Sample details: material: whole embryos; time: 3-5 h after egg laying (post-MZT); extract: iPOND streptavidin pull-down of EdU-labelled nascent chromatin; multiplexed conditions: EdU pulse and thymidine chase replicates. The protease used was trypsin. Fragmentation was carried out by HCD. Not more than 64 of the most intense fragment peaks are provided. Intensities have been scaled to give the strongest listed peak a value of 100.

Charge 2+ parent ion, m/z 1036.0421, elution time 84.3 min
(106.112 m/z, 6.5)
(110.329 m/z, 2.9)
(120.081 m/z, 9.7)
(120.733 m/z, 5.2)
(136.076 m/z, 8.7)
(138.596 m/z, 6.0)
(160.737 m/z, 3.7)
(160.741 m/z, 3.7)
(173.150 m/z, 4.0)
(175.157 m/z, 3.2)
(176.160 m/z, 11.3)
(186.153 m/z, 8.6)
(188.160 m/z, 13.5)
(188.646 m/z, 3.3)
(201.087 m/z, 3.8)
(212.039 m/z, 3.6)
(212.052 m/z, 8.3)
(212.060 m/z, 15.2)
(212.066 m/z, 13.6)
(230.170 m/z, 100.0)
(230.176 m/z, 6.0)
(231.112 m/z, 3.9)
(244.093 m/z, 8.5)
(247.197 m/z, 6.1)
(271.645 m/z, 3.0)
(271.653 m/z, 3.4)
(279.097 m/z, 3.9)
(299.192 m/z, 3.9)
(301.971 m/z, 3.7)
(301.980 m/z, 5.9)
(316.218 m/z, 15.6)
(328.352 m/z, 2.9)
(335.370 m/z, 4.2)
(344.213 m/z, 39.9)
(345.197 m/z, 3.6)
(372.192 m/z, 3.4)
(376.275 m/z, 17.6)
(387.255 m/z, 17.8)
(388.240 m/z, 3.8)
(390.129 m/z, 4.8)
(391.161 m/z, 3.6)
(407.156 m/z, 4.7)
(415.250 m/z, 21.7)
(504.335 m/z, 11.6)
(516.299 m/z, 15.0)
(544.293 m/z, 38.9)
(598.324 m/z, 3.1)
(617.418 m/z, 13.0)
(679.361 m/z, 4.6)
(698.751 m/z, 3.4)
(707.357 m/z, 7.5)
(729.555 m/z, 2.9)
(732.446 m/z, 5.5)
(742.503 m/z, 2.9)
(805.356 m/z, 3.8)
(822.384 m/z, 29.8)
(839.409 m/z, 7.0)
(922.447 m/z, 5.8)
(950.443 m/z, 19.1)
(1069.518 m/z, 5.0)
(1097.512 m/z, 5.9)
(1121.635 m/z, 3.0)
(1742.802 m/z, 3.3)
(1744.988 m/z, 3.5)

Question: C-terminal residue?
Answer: Lysine, K.

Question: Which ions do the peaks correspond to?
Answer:
376.275: y_1 +K(tmt)
504.335: y_2 +Q
617.418: y_3 +I
732.446: y_4 +D
1121.635: y_7 +FLE
344.213: b_1 +(tmt)-N
415.250: b_2 +A
544.293: b_3 +E
707.357: b_4 +Y
822.384: b_5 +D
950.443: b_6 +Q
1097.512: b_7 +F
805.356: b_5-NH3
316.218: a_1
387.255: a_2
516.299: a_3
679.361: a_4
922.447: a_6
1069.518: a_7
201.087: int AE
244.093: int DQ
279.097: int YD
391.161: int DQF
407.156: int YDQ
120.081: F immonium
136.076: Y immonium
230.170: intact tag

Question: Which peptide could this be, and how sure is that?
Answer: (tmt)-NAEYDQFLEDIQK(tmt) (confident, 99%)

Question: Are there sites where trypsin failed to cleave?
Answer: It has none.